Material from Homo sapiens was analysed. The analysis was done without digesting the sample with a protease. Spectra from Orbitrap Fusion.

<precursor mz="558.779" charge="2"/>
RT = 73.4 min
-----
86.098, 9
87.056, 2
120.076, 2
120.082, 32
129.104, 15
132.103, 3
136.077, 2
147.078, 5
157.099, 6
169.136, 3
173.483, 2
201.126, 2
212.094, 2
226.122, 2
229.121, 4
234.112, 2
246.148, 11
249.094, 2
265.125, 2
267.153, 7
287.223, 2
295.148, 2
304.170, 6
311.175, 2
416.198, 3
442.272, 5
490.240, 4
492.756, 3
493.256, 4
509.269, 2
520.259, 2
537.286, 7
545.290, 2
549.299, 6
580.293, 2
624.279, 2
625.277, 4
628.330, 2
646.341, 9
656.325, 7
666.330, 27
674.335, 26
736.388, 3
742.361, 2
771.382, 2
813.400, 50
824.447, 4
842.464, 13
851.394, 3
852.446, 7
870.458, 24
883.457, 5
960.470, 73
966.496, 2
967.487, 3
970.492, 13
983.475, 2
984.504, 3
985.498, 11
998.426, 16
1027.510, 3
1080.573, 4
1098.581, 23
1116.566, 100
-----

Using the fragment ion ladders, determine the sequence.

For precursor m/z 558.779 and charge 2+: neutral mass 1115.543 Da.

y series, read from the C-terminus, beginning at water plus a proton (19.018):
y 147.078: +128.060 = maybe Q, or A + G; order not shown
y 234.112: +87.034 = S
y 537.286: +303.174 = maybe F + R; order not shown
y 666.330: +129.044 = E
y 813.400: +147.070 = F
y 960.470: +147.070 = F
Whole peptide (MH+) minus the last y ion: 156.08 = maybe G + V; order not shown

From a start of one proton (1.007), the b ions read from the N-terminal end:
b 157.099: +156.092 = maybe R, or G + V; order not shown
b 304.170: +147.071 = F
b 736.388: +432.218 = a gap that this step does not resolve
b 883.457: +147.069 = F
b 970.492: +87.035 = S
b 1027.510: +57.018 = G
From the final b ion to the full peptide (MH+, water subtracted): 71.03 = A

From b 736.388, y 537.286 and the neutral mass: 156.12 = R

Partial sequence: (156.092 Da)FFERFSGA.

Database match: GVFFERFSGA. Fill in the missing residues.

The gap of 156.092 is GV, calculated 156.090.
Whole peptide: calculated 1115.540 Da, measured 1115.543.

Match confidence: confident, 99%
Fragment annotation: 120.082 -> Imm-F; 129.104 -> a2; 147.078 -> y2; 157.099 -> b2; 234.112 -> y3; 267.153 -> int(FF-CO); 295.148 -> int(FF); 304.170 -> b3; 520.259 -> y5-NH3; 537.286 -> y5; 580.293 -> int(FFER); 666.330 -> y6; 736.388 -> b6; 813.400 -> y7; 883.457 -> b7; 960.470 -> y8; 970.492 -> b8; 1027.510 -> b9; 1116.566 -> prec